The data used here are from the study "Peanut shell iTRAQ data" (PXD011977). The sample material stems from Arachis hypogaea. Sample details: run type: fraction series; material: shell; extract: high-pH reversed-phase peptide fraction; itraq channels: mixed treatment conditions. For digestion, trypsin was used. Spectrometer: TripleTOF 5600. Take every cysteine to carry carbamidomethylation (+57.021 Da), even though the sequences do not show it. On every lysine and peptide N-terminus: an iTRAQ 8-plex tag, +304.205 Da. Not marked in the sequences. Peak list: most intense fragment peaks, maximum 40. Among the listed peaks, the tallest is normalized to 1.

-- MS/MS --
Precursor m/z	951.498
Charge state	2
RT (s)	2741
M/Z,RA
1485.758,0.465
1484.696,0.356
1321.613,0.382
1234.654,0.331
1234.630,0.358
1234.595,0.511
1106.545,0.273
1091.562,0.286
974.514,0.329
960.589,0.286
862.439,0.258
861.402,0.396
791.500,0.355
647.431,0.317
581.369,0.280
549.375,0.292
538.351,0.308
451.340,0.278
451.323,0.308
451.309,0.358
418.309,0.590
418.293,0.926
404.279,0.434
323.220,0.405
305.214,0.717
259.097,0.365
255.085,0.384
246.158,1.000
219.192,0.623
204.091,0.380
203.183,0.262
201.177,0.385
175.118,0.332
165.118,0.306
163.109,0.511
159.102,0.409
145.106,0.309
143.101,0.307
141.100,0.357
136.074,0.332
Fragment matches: 175.12 -> y1 +R, 246.16 -> y2 +A, 974.51 -> y9, 1234.60 -> y11 +EM, 1321.61 -> y12 +S, 1484.70 -> y13 +Y, 418.29 -> b1 +I, 581.37 -> b2 +Y, 136.07 -> immonium Y, 305.21 -> tag ion
Hits:
1. IYSEMIGNVMVDAR - good
Modified residues: only the fixed ones | Elemental formula: C75[13C]7H136N21[15N]O25S2 | Explained intensity: 32% | Source protein: Pyrophosphate--fructose 6-phosphate 1-phosphotransferase subunit beta (PFP-BETA, A0A445DJS6) | Position in protein: 316-329 | Taxon: Arachis hypogaea | Precursor neutral mass: 1900.981 Da | Order taken from the database: E4-M5, I6-D12